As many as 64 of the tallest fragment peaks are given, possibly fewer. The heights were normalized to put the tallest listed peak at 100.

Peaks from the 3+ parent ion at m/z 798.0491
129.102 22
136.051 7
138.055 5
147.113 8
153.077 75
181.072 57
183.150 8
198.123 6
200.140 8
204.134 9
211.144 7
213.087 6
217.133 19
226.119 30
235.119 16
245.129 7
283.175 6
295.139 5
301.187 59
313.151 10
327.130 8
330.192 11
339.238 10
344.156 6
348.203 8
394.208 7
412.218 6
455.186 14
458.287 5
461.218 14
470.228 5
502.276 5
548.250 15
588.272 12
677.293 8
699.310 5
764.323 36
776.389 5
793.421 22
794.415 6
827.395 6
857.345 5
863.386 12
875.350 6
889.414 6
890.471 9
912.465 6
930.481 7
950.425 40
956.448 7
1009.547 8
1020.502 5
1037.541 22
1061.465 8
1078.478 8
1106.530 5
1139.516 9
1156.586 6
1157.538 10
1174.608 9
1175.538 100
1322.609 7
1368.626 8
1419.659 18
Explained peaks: y1-H2O at 129.10, y1 at 147.11, internal-PL-CO at 183.15, internal-QP-CO at 198.12, y2 at 204.13, internal-PL at 211.14, internal-PD at 213.09, internal-PF-CO at 217.13, internal-QP at 226.12, b2 at 235.12, internal-PF at 245.13, y3-H2O at 283.18, internal-PQS-H2O at 295.14, y3 at 301.19, internal-PQS at 313.15, internal-PDN at 327.13, b3-H2O at 330.19, b3 at 348.20, internal-PQSV at 412.22, internal-PDNQ at 455.19, y4 at 461.22, b4-NH3 at 502.28, y5 at 548.25, y11^2+ at 588.27, y6 at 677.29, internal-PDNQPF at 699.31, y7 at 764.32, y8 at 863.39, y9 at 950.43, y10-NH3 at 1061.47, y10 at 1078.48, y11 at 1175.54, y12 at 1322.61, y13 at 1419.66
Candidate sequences:
1. HPLK(carb)PDNQPFPQSVSESC(cam)PGK (prob. 40%)
2. another sequence or form (prob. 60%)
Neutral mass: 2391.125 Da

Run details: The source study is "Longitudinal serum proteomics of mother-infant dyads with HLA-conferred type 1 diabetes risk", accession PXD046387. Species of origin: Homo sapiens. Serum diluted in 8 M urea, reduced (DTT), alkylated (IAA), trypsin digested, SepPak desalted; 500 ng on EASY-nLC 1200 with 40 cm C18 column, Q Exactive HF, data-dependent top-15 HCD. Conditions of this sample: material: serum; clinical group: HLA-conferred type 1 diabetes risk. Protein digestion was performed with trypsin. The peptide ions were fragmented by HCD; the mass spectrometer was Q Exactive HF.